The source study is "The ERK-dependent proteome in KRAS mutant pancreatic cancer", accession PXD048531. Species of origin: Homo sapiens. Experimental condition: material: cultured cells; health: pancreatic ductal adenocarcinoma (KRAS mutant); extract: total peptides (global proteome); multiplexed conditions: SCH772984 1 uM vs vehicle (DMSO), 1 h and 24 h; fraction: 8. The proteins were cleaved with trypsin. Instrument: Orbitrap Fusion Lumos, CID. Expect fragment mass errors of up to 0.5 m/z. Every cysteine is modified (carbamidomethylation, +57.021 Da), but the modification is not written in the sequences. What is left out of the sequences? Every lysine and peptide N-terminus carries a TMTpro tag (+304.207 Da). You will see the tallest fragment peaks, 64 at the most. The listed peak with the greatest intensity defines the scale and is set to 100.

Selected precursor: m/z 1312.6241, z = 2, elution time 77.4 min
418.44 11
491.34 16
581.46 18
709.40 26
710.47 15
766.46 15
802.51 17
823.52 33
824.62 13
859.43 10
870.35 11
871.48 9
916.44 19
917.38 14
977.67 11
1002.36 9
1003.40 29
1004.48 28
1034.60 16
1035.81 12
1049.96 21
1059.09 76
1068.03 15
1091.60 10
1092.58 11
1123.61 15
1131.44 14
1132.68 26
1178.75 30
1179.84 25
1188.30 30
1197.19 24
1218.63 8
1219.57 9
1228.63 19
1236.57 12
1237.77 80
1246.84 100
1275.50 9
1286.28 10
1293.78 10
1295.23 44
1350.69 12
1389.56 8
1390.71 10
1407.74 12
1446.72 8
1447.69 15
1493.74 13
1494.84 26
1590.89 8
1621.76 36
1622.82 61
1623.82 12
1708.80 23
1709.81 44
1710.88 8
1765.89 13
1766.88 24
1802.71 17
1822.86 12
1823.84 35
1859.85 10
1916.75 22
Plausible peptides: {"LYQGGPGGGSGGGGSGASGGPTIEEVD": "very strong"}
Modified residues: only the fixed ones | Formula: C103[13C]7H171N29[15N]2O43 | Calculated monoisotopic mass: 2623.2323 Da | Intensity explained: 35% | Cleavages seen: 17 of 26 | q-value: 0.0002 | Protein match: Heat shock-related 70 kDa protein 2 (HSPA2, P54652) | Location: 613-639 | Species: Homo sapiens
Fragment assignments:
418.44 → b1+
491.34 → y4+
581.46 → b2+
709.40 → b3+
710.47 → b3+ isotope
766.46 → b4+
802.51 → y7+
823.52 → b5+
824.62 → b5+ isotope
859.43 → y8+
916.44 → y9+
917.38 → y9+ isotope
977.67 → b7+
1003.40 → y10+
1034.60 → b8+
1091.60 → b9+
1131.44 → y12+
1178.75 → b10+
1179.84 → b10+ isotope
1218.63 → b11-NH3+ or y13+
1275.50 → y14+
1389.56 → y16+
1446.72 → y17+
1493.74 → b15+
1621.76 → b17+
1708.80 → b18+
1765.89 → b19+
1822.86 → b20+